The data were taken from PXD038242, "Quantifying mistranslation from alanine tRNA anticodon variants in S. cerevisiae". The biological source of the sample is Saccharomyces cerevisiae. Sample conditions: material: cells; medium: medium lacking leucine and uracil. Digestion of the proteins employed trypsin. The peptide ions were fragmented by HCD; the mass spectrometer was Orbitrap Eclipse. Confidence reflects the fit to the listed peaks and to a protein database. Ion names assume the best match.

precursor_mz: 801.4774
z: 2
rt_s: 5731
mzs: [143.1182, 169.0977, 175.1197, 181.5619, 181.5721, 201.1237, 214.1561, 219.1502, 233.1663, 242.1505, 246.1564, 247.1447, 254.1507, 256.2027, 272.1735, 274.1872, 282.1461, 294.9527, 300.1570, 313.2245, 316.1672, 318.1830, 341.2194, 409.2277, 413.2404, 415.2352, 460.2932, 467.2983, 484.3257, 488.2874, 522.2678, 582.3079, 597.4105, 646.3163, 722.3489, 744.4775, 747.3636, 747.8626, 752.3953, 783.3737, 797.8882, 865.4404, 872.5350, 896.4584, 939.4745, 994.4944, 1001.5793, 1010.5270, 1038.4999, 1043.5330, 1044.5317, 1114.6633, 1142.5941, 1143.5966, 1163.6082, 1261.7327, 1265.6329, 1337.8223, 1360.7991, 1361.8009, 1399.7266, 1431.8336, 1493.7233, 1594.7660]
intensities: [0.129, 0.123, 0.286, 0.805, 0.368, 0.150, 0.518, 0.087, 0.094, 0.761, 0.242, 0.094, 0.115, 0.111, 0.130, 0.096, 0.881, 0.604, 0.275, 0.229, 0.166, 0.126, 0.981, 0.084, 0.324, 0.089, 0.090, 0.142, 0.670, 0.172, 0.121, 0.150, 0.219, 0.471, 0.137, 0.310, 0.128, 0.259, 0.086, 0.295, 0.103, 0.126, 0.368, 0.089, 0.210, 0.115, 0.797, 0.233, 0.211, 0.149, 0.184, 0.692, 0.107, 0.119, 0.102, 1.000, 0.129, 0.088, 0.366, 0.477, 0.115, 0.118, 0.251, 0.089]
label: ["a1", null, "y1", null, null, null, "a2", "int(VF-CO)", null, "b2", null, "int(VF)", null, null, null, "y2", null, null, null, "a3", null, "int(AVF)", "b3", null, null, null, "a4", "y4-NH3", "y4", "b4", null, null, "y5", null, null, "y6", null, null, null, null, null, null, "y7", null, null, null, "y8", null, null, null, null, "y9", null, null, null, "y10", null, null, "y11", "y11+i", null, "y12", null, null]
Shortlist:
1. K(+42.01)AVFIEQFLPIVR: 0.98
PTMs: acetylation on K1
Calculated monoisotopic mass: 1600.9341 Da
Mass error: +3.8 ppm
Bond coverage: 11 of 12
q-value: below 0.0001
Source protein: Pre-rRNA-processing protein IPI1 (IPI1, P38803)
Taxon: Saccharomyces cerevisiae
Neutral mass: 1600.940 Da
Stretches of unproven order: P10-I11